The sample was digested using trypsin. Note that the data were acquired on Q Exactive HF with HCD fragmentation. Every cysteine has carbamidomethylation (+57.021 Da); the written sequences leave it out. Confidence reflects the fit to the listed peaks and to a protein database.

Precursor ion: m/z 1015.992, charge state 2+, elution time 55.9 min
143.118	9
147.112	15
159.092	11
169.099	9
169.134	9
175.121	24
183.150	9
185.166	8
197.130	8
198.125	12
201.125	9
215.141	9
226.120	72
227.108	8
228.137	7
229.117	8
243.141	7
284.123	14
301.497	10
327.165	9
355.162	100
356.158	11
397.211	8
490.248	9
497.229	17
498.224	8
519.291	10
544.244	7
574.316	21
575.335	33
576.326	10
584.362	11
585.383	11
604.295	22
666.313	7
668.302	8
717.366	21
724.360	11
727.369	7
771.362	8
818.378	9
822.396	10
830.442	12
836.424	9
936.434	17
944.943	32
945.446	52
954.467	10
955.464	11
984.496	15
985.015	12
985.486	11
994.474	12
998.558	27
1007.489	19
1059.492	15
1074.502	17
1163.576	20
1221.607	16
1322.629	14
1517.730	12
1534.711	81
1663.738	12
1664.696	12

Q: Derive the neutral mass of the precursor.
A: The calculation (m/z − 1.00728) × 2 returns 2029.969 Da.

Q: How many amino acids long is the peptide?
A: 18 residues.

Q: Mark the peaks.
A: 147.112 y1 | 490.248 y4 | 604.295 y5 | 717.366 y6 | 830.442 y7 | 1074.502 y9 | 1221.607 y10 | 1322.629 y11 | 1534.711 y13 | 1663.738 y14 | 944.943 y16 2+ | 497.229 b5 | 1517.730 y13-NH3 | 936.434 y16-NH3 2+ | 945.446 y16 2+ isotope

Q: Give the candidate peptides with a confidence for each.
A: AAPQEPDTFEDIINDVEK (prob. 99%)

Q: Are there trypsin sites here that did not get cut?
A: It has none.